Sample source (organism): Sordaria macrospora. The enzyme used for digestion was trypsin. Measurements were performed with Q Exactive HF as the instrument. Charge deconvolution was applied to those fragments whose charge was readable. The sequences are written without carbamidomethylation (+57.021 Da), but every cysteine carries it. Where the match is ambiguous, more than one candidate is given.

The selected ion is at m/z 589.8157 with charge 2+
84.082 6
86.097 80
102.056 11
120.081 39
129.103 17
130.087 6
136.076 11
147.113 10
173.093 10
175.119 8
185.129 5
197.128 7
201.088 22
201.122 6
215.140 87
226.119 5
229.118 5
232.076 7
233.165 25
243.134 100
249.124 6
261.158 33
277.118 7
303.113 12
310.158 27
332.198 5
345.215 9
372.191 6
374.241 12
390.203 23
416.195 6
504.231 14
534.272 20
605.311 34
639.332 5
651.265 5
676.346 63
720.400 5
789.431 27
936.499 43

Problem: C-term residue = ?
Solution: K, lysine.

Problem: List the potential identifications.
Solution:
1. LEFLAACLNK [0.99]

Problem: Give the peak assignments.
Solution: 84.082: immonium K-NH3 | 86.097: immonium L/I | 102.056: immonium E | 120.081: immonium F | 129.103: y1-H2O | 130.087: y1-NH3 | 147.113: y1 | 185.129: int. LA | 215.140: a2 | 232.076: int. AC | 243.134: b2 | 249.124: int. EF-CO | 261.158: y2 | 277.118: int. EF | 303.113: int. AAC | 332.198: int. FLA | 372.191: b3-H2O | 374.241: y3 | 390.203: b3 | 416.195: int. LAAC | 534.272: y4 | 605.311: y5 | 676.346: y6 | 789.431: y7 | 936.499: y8

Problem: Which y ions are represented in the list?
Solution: y1, y2, y3, y4, y5, y6, y7 and y8.

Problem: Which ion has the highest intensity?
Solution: Peak at m/z 243.134, assigned b2: the first 2 residues (LE), charge 1+.

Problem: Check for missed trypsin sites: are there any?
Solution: No.